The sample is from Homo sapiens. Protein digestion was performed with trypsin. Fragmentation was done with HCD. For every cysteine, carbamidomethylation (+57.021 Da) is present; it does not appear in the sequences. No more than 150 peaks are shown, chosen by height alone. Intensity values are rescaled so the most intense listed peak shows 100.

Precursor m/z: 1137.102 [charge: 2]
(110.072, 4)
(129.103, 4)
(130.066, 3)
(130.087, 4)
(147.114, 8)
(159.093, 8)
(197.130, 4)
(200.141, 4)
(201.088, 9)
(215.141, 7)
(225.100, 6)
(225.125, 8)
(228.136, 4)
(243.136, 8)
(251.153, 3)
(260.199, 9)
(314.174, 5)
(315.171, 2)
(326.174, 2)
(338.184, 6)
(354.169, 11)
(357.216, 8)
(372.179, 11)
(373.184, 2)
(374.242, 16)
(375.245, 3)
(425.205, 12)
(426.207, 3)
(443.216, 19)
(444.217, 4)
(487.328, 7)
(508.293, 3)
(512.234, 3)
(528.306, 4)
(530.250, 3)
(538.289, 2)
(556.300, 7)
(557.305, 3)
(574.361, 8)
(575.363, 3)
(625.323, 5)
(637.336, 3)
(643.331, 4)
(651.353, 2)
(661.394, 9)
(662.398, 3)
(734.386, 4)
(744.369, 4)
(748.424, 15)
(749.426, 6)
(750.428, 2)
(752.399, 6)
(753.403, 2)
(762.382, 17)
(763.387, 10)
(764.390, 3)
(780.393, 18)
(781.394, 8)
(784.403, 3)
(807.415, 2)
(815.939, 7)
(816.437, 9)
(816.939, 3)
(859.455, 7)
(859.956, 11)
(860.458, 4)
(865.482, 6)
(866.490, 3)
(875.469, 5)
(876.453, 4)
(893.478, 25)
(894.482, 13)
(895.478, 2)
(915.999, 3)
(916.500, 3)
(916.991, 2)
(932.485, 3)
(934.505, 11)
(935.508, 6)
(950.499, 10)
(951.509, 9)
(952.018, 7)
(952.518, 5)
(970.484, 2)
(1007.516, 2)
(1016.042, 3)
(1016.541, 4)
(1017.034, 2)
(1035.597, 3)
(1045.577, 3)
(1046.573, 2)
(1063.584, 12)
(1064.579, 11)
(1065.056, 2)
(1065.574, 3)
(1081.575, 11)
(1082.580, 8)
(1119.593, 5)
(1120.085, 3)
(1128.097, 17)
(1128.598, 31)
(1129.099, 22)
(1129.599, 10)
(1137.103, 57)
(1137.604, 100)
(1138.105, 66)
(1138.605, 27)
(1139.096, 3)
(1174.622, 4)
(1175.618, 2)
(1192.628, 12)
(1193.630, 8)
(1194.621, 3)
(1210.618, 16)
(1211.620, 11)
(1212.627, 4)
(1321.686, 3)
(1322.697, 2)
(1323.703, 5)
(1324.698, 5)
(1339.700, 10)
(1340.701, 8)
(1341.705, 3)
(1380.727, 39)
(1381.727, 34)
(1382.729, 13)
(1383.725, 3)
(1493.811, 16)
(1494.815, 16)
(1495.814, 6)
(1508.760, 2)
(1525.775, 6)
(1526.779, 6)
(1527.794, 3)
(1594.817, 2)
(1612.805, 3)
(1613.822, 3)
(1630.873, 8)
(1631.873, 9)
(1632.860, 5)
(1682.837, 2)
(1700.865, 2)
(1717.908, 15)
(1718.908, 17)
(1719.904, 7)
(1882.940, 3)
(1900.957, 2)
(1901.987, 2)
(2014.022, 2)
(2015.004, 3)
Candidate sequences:
1. ELEAISHLGIEFWSSSLNIK [firm]
From protein: Ras and Rab interactor 1 (RIN1, Q13671)
Order taken from the database: E1-L2
Peaks accounted for: immonium H 110.072, y1-H2O 129.103, y1-NH3 130.087, y1 147.114, immonium W 159.093, int. LN-CO 200.141, int. EA 201.088, a2 215.141, int. SH 225.100, b2-H2O 225.125, int. LN 228.136, b2 243.136, int. HL 251.153, y2 260.199, int. LEA 314.174, int. SLN 315.171, int. ISH 338.184, b3-H2O 354.169, y3-NH3 357.216, b3 372.179, b3+i 373.184, y3 374.242, y3+i 375.245, b4-H2O 425.205, b4-H2O+i 426.207, b4 443.216, b4+i 444.217, y4 487.328, a5 528.306, b5-H2O 538.289, b5 556.300, b5+i 557.305, y5 574.361, y5+i 575.363, b6-H2O 625.323, b6 643.331, y6 661.394, y6+i 662.398, y7 748.424, y7+i 749.426, y7+2i 750.428, a7 752.399, a7+i 753.403, b7-H2O 762.382, b7-H2O+i 763.387, b7-H2O+2i 764.390, b7 780.393, b7+i 781.394, y14²⁺ 815.939, y14²⁺+i 816.437, y14²⁺+2i 816.939, y15²⁺ 859.455, y15²⁺+i 859.956, y15²⁺+2i 860.458, a8 865.482, a8+i 866.490, b8-H2O 875.469, b8 893.478, b8+i 894.482, b8+2i 895.478, y16²⁺ 915.999, y8-H2O 916.500, b9-H2O 932.485, y8 934.505, y8+i 935.508, b9 950.499, b9+i 951.509, b9+2i 952.518, b18²⁺ 1007.516, y18²⁺ 1016.042, y18²⁺+i 1016.541, y18²⁺+2i 1017.034, a10 1035.597, b10-H2O 1045.577, b10-H2O+i 1046.573, b10 1063.584, b10+i 1064.579, b10+2i 1065.574, y9 1081.575, y9+i 1082.580, prec-H2O²⁺ 1128.097, prec-NH3²⁺ 1128.598, prec-NH3²⁺+i 1129.099, prec-NH3²⁺+2i 1129.599, prec²⁺ 1137.103, prec²⁺+i 1137.604, prec²⁺+2i 1138.105, prec²⁺+3i 1138.605, b11-H2O 1174.622, b11-H2O+i 1175.618, b11 1192.628, b11+i 1193.630, y10 1210.618, y10+i 1211.620, y10+2i 1212.627, b12-H2O 1321.686, b12-H2O+i 1322.697, y11 1323.703, y11+i 1324.698, b12 1339.700, b12+i 1340.701, b12+2i 1341.705, y12 1380.727, y12+i 1381.727, y12+2i 1382.729, y12+3i 1383.725, y13 1493.811, y13+i 1494.815, y13+2i 1495.814, b13 1525.775, b13+i 1526.779, b13+2i 1527.794, b14 1612.805, b14+i 1613.822, y14 1630.873, y14+i 1631.873, y15-NH3 1700.865, y15 1717.908, y15+i 1718.908, y15+2i 1719.904, b18 2014.022